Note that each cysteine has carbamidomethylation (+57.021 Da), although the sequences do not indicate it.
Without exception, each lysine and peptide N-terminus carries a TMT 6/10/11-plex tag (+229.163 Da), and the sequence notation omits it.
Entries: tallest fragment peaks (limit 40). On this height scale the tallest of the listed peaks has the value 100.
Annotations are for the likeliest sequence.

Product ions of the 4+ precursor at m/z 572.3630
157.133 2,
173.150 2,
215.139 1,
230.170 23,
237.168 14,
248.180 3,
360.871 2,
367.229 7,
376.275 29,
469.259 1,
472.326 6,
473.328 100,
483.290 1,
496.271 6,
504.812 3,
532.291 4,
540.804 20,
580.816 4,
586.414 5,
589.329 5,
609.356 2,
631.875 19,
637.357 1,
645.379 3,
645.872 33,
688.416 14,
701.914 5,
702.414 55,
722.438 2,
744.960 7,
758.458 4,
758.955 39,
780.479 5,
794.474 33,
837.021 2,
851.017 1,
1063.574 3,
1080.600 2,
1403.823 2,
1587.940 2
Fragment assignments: {"376.275": "y1+ +K", "473.328": "y2+ +P", "237.168": "y2++", "586.414": "y3+ +I", "367.229": "b1+ +H", "496.271": "b2+ +E", "609.356": "b3+ +I", "722.438": "b4+ +L", "483.290": "b6++ +SR", "1080.600": "b7+ +D", "540.804": "b7++", "360.871": "b7+++", "589.329": "b8++ +P", "645.872": "b9++ +L", "1403.823": "b10+ +L", "702.414": "b10++", "758.955": "b11++ +L", "1587.940": "b12+ +A", "794.474": "b12++", "851.017": "b13++ +I", "1063.574": "b7-NH3+", "532.291": "b7-NH3++", "580.816": "b8-NH3++", "637.357": "b9-NH3++", "230.170": "cleaved tag"}
Potential peptides:
  HEILSRDPLLLAIIPK - 99%
Modified residues: only the fixed ones
Calculated monoisotopic mass: 2285.4241 Da
Precursor error: -0.5 ppm
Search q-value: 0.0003
Protein match: Exportin-5 (XPO5, Q9HAV4)
Neutral mass: 2285.423 Da
Residues whose order the peaks leave open: S5-R6

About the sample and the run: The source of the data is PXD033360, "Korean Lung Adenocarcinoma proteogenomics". The analysed material came from Homo sapiens. Cleaved with trypsin. Which instrument and fragmentation? Q Exactive and HCD.